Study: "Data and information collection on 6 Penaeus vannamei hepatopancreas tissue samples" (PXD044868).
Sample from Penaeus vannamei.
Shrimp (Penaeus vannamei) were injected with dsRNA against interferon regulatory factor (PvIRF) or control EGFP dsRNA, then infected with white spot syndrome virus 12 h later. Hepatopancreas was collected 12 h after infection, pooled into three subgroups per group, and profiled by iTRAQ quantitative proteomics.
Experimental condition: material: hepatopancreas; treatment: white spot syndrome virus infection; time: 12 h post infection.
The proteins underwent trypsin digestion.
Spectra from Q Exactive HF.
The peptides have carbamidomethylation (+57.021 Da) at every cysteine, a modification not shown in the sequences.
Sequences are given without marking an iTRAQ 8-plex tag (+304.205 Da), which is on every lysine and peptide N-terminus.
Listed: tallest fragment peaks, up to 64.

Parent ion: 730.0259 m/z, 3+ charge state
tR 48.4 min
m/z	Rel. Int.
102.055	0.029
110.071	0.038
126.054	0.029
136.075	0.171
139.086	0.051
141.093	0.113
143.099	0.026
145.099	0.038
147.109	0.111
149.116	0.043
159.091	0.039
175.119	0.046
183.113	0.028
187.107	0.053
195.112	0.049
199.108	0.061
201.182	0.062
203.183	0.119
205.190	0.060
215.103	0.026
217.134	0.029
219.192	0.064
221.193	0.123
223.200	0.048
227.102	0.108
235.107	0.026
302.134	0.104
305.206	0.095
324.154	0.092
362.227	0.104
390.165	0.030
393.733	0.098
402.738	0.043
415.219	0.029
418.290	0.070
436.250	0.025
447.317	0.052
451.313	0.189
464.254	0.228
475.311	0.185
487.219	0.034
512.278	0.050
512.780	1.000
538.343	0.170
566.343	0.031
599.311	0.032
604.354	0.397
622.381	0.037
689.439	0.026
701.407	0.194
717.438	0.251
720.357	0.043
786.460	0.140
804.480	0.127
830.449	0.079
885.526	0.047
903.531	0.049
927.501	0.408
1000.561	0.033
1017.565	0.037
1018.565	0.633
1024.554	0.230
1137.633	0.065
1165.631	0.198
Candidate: no peptide assigned